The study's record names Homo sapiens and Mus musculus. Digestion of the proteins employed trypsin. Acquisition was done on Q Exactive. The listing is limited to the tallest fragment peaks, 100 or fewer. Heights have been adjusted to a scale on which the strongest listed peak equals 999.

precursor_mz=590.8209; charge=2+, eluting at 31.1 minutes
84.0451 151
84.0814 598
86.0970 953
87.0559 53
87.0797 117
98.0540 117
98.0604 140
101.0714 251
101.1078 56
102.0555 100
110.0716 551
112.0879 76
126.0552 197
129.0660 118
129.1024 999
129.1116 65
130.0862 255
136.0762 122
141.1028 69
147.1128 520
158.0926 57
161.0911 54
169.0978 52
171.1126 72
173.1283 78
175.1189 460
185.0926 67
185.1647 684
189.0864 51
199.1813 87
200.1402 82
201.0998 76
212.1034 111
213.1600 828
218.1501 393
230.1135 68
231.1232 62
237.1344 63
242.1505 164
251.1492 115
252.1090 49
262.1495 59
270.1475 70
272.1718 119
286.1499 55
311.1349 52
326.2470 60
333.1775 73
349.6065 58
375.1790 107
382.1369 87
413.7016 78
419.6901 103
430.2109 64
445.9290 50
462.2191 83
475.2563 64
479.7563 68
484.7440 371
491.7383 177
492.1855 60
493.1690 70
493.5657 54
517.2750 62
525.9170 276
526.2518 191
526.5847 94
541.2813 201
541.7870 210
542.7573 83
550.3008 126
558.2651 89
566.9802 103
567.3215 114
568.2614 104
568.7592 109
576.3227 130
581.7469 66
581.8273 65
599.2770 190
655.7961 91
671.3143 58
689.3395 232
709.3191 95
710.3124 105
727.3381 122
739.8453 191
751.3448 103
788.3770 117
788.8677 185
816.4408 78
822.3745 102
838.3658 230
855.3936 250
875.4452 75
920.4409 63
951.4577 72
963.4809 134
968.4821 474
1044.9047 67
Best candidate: VLIQQHEDAK, 99%
Modifications: none
Formula: C51H85N15O17
Monoisotopic mass: 1179.6248 Da
Matched intensity: 58%
Cleavages seen: 9 of 9
Measured neutral mass: 1179.627 Da
Order not shown by the fragments: none
Peaks accounted for: imm(E-18) (84.0451) | imm(K-17) (84.0814) | imm(L/I) (86.0970) | imm(Q) (101.0714) | imm(K) (101.1078) | imm(E) (102.0555) | imm(H) (110.0716) | y1-18 (129.1024) | y1-17 (130.0862) | y1 (147.1128) | a2 (185.1647) | y2-18 (200.1402) | b2 (213.1600) | y2 (218.1501) | internal IQ (242.1505) | b3 (326.2470) | y3 (333.1775) | internal HED (382.1369) | y7-17^2 (419.6901) | y4 (462.2191) | y8^2 (484.7440) | y9^2 (541.2813) | y9^2 isotope (541.7870) | y5 (599.2770) | y6-17 (710.3124) | y6 (727.3381) | y7-17 (838.3658) | y7 (855.3936) | y8-17 (951.4577) | b8 (963.4809) | y8 (968.4821)